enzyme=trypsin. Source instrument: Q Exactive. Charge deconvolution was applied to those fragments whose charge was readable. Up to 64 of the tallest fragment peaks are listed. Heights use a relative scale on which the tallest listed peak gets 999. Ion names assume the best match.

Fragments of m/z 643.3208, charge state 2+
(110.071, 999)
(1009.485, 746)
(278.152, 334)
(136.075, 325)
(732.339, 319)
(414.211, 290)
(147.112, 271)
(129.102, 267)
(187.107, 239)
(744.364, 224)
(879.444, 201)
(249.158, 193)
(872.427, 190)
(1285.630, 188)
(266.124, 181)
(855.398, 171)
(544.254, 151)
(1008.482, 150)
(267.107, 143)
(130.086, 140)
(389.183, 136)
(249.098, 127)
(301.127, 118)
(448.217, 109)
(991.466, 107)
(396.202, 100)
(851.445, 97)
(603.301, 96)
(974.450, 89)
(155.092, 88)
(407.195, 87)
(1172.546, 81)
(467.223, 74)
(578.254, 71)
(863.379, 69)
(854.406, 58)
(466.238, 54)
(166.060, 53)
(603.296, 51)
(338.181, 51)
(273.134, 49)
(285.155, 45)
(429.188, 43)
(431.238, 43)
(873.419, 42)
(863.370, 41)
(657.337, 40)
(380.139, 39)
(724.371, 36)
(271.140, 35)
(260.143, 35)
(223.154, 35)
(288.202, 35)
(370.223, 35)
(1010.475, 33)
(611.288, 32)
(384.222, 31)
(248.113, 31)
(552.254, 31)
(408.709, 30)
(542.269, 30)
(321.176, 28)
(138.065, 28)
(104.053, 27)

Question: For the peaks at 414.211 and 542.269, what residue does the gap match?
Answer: For a gap of 128.058, the match is glutamine (Q), with residue mass 128.059.

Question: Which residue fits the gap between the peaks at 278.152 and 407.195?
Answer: Observed 129.043, residue mass 129.043, matched to glutamate (E).

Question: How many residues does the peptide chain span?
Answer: Number of residues: 10.

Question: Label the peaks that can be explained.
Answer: 110.071: immonium H; 1009.485: y(8); 278.152: y(2); 136.075: immonium Y; 414.211: b(3); 147.112: y(1); 129.102: y(1)-H2O; 744.364: y(6); 879.444: b(7); 249.158: a(2); 872.427: y(7); 1285.630: precursor; 266.124: HQ internal; 855.398: y(7)-NH3; 544.254: y(4); 1008.482: b(8); 267.107: HE internal; 130.086: y(1)-NH3; 389.183: y(3)-H2O; 249.098: HE-H2O internal; 301.127: YH internal; 991.466: b(8)-NH3; 396.202: b(3)-H2O; 851.445: a(7); 407.195: y(3); 1172.546: y(9); 467.223: SIHE internal; 466.238: HQSI internal; 338.181: SIH internal; 273.134: YH-CO internal; 429.188: YHQ internal; 657.337: y(5); 724.371: b(6)-H2O; 260.143: y(2)-H2O; 611.288: b(5)-H2O; 542.269: b(4); 104.053: immonium M

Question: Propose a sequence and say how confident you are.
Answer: LYHQSIHEMK
Confidence: 99%

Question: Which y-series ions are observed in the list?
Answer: y1, y2, y3, y4, y5, y6, y7, y8 and y9.